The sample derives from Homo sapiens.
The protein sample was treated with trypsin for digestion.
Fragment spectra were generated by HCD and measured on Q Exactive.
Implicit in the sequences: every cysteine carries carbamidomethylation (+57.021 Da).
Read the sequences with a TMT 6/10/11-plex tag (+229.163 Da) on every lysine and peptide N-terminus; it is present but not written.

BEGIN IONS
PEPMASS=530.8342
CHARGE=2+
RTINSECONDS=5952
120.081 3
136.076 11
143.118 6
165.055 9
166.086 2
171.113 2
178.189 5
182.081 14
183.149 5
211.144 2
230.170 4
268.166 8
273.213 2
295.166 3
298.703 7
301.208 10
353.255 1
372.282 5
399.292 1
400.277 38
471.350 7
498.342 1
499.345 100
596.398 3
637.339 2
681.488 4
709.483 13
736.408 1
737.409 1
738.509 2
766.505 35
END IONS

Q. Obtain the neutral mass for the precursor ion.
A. Neutral mass = 2 × (m/z − 1.00728) = 1059.654 Da.

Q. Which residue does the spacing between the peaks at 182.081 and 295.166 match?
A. Peak-to-peak difference 113.085; matches leucine or isoleucine (L/I), residue mass 113.084.

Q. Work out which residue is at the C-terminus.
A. Tyrosine, written Y.

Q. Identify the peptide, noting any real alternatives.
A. AVVPLGLY
Confidence: 99%
Other possibilities: none in contention

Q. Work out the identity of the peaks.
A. y1 (182.081), y2 (295.166), b1 (301.208), b2 (400.277), b3 (499.345), b4 (596.398), b5 (709.483), b6 (766.505), a1 (273.213), a2 (372.282), a3 (471.350), a5 (681.488), a6 (738.509), int LG-CO (143.118), int LG (171.113), int PL-CO (183.149), int PL (211.144), int PLG (268.166), imm Y (136.076), cleaved tag (230.170)

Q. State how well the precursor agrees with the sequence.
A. From the calculated m/z, 530.8338, an error of +0.7 ppm follows.

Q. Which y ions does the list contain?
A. y1 and y2.

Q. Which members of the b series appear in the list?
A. b1, b2, b3, b4, b5 and b6.